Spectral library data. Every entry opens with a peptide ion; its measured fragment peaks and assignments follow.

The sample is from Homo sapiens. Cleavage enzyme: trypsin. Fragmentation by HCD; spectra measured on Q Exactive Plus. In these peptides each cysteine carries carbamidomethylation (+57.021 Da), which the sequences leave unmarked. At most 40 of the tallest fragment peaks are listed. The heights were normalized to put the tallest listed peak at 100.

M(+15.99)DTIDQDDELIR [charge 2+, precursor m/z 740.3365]
110.07, 7
111.50, 5
129.10, 12
136.08, 5
147.11, 7
169.13, 6
175.12, 29 y1
187.14, 8
191.08, 7
197.13, 5
199.07, 23 b2-CH4SO
217.06, 12
219.08, 6
245.06, 8 b2-H2O
258.11, 7
263.07, 81 b2
282.11, 5
288.20, 11 y2
300.12, 10 b3-CH4SO
312.16, 6
340.15, 6
346.11, 36 b3-H2O
357.18, 5 internal IDQ
364.12, 34 b3
384.16, 6
394.18, 5
401.29, 11 y3
431.19, 7
459.19, 6 b4-H2O
530.33, 24 y4
645.36, 26 y5
760.38, 25 y6
870.43, 7 y7-H2O
871.42, 16 y7-NH3
888.44, 41 y7
986.45, 7 y8-NH3
1003.47, 100 y8
1116.55, 40 y9
1217.60, 20 y10
1332.62, 6 y11
Probability: 99%

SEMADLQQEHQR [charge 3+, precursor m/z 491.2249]
101.07, 19 imm. Q
102.06, 27 imm. E
104.05, 34 imm. M
110.07, 25 imm. H
126.05, 24
129.10, 51
130.09, 22
136.08, 27
147.11, 39
154.05, 29
171.08, 34
175.09, 18
175.12, 34 y1
182.04, 22
183.08, 58
189.09, 87 a2
200.10, 87
201.12, 23
217.08, 69 b2
244.17, 17
261.16, 64
303.18, 18 y2
318.11, 32 internal MAD
333.21, 20
342.21, 39
376.18, 24
406.65, 17
440.24, 28 y3
469.74, 20 y7++
474.26, 22
497.28, 19
539.25, 45
562.78, 22 y9++
569.28, 25 y4
668.29, 38
697.34, 44 y5
762.38, 35
781.37, 100
825.39, 33 y6
892.40, 20
Probability: 99%

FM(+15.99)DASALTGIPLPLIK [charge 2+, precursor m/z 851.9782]
101.07, 20
120.08, 44 imm. F
129.10, 13 y1-H2O
147.11, 10 y1
183.15, 13 internal IP-CO
185.16, 19
200.14, 9
203.12, 8
211.14, 26 internal IP
213.16, 13
214.09, 68
228.13, 11
242.15, 9
260.20, 13 y2
263.07, 14 internal M(+15.99)D
295.11, 22 b2
324.23, 16 internal IPL
334.11, 12 internal M(+15.99)DA
341.22, 37
346.14, 10 b3-CH4SO
410.14, 40 b3
421.28, 19 internal IPLP
470.33, 100 y4
481.17, 11 b4
520.25, 7
534.36, 12 internal PLPLI
680.47, 93 y6
704.37, 11
793.56, 7 y7
817.46, 9
951.62, 29 y9
1064.71, 21 y10
1135.75, 14 y11
1174.66, 24
1175.66, 51
1222.77, 14 y12
1261.69, 14
1262.69, 32
1361.76, 16
1408.84, 11 y14
Probability: 99%

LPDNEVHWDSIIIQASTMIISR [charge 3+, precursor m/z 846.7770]
101.07, 19 imm. Q
110.07, 19 imm. H
120.08, 47
159.09, 25 imm. W
173.13, 48 internal SI-CO
175.12, 36 y1
183.15, 21 a2
199.18, 22
201.12, 35 internal SI
211.14, 25 b2
228.13, 43
242.15, 27 internal IQ
375.24, 19 y3
387.13, 23
488.32, 17 y4
588.26, 72 b10-H2O++
597.26, 47 b10++
639.81, 29
644.80, 29 b11-H2O++
654.31, 17
720.41, 25 y6
760.44, 21
772.45, 32
773.45, 35
807.44, 90 y7
878.48, 99 y8
886.53, 18
989.51, 21 y9-NH3
1001.56, 33
1006.53, 100 y9
1114.63, 18
1119.62, 59 y10
1175.51, 23 b10-H2O
1193.52, 25 b10
1215.71, 27
1222.63, 22
1306.61, 42 b11
1351.70, 31
1419.68, 28 b12
1491.77, 17
Probability: 99%

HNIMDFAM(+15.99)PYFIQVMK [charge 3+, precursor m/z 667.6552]
101.07, 14 imm. Q
110.07, 49 imm. H
115.09, 17
120.08, 100 imm. F
129.10, 22 y1-H2O
136.08, 16 imm. Y
143.08, 20
143.12, 40
147.11, 20 y1
171.11, 17
175.12, 20
185.09, 15
200.10, 33
215.14, 19
227.17, 14
233.13, 39
252.11, 22 b2
261.12, 24 y2-NH3
266.15, 15
278.15, 16 y2
282.11, 17
284.16, 20
285.19, 21
381.18, 14
408.19, 31 internal PYF
567.34, 15
611.26, 54 b5
618.37, 14 y5
649.33, 21 internal PYFIQ
748.41, 20 y6-NH3
758.33, 54 b6
765.43, 28 y6
793.50, 20
801.37, 15 a7
829.36, 59 b7
1025.55, 53 y8
1118.68, 27
1174.71, 23
1175.71, 44
1288.79, 19
Probability: 99%